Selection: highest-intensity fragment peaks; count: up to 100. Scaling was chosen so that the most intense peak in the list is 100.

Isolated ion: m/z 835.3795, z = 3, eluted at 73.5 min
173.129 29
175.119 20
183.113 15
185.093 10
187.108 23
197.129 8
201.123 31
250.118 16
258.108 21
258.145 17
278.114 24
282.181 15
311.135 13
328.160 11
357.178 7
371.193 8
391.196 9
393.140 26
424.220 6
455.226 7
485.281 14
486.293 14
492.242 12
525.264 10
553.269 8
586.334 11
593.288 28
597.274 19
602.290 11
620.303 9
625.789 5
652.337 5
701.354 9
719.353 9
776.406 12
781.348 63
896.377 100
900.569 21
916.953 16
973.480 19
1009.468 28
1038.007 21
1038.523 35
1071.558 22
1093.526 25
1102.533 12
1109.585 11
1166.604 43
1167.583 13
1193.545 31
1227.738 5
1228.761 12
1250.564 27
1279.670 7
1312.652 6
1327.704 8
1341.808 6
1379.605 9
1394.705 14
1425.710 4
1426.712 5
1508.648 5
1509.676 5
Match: SVASQFFTQEEGPSIDGMTTSER, confident
PTMs: none; Molecular formula: C105H162N28O41S; Theoretical neutral mass: 2503.1173 Da; Mass error: -0.3 ppm; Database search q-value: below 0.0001; Organism: Mus musculus; Precursor neutral mass: 2503.117 Da; Order not fixed by the main ion series: S1-V2, S4-F6, F7-Q9, P13-S14, G17-M18, S21-E22
Peak assignments:
896.377: y8
781.348: y7
1193.545: y11
201.123: SI internal
173.129: SI-CO internal
1009.468: y9
593.288: y5
1250.564: y12
187.108: b2
258.108: QE internal
175.119: y1
597.274: y11^2+
258.145: b3
183.113: SI-H2O internal
492.242: y4
602.290: b6-H2O
185.093: PS internal
391.196: y3
620.303: b6
1379.605: y13
455.226: b5-H2O
1508.648: y14
625.789: y12^2+

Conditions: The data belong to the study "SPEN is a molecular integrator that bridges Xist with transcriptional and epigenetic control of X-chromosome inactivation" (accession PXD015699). Sample from Mus musculus. Conditions of this sample: material: nuclear extract; extract: GFP-trap immunoprecipitate. Protein digestion was performed with trypsin. MS instrument: Q Exactive HF-X | fragmentation: HCD.